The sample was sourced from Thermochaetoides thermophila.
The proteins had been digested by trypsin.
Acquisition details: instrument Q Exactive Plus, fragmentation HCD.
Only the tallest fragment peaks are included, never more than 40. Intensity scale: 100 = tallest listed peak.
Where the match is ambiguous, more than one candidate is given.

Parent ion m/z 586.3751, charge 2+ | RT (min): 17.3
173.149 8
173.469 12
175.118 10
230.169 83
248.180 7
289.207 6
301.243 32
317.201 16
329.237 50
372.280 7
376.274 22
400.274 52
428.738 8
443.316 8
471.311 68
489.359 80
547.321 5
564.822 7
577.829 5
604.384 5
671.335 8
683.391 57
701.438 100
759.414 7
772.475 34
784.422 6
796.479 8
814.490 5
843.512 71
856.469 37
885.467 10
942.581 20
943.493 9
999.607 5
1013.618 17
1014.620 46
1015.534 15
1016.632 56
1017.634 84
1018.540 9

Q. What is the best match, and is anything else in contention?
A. (tmt)-VAAPDLK(tmt)
Reliability: confident, 99%

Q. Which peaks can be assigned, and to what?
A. 376.274 y(1)+ | 489.359 y(2)+ | 604.384 y(3)+ | 701.438 y(4)+ | 772.475 y(5)+ | 843.512 y(6)+ | 329.237 b(1)+ | 400.274 b(2)+ | 471.311 b(3)+ | 683.391 b(5)+ | 796.479 b(6)+ | 301.243 a(1)+ | 372.280 a(2)+ | 443.316 a(3)+ | 230.169 tag ion
Looks chimeric with: (tmt)-SPPC(cam)LTIR, 2+, precursor 586.84. Ions: 175.118 y(1)+ | 671.335 b(4)+ | 759.414 y(6)+ | 784.422 b(5)+ | 856.469 y(7)+ | 885.467 b(6)+